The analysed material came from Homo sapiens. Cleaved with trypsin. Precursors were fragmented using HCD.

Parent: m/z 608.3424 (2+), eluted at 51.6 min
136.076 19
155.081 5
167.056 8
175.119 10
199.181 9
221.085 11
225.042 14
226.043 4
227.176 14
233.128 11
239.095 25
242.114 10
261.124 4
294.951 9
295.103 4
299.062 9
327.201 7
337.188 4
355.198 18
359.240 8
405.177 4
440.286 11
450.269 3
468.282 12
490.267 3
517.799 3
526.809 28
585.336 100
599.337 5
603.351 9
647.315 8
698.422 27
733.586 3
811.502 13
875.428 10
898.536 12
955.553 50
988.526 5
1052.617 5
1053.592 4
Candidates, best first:
  YPGSLIPEALR | confident, 99%
Mods: none | Theoretical neutral mass: 1214.6659 Da | Precursor mass error: +3.6 ppm | Share of listed intensity explained: 71% | Bond coverage: 8 of 10 | Protein's organism: Homo sapiens | Residues the ladder does not order: P7-E8, A9-L10
Annotation: y1 (175.119), y3 (359.240), y5 (585.336), y6 (698.422), y7 (811.502), y8 (898.536), y9 (955.553), y10 (1052.617), y10 2+ (526.809), b2 (261.124), b4 (405.177), y10-H2O 2+ (517.799), a2 (233.128), prec-H2O 2+ (599.337), internal PG (155.081), internal LI-CO (199.181), internal LI (227.176), internal PGS (242.114), internal PGSL (355.198), internal PGSLI (468.282), imm Y (136.076)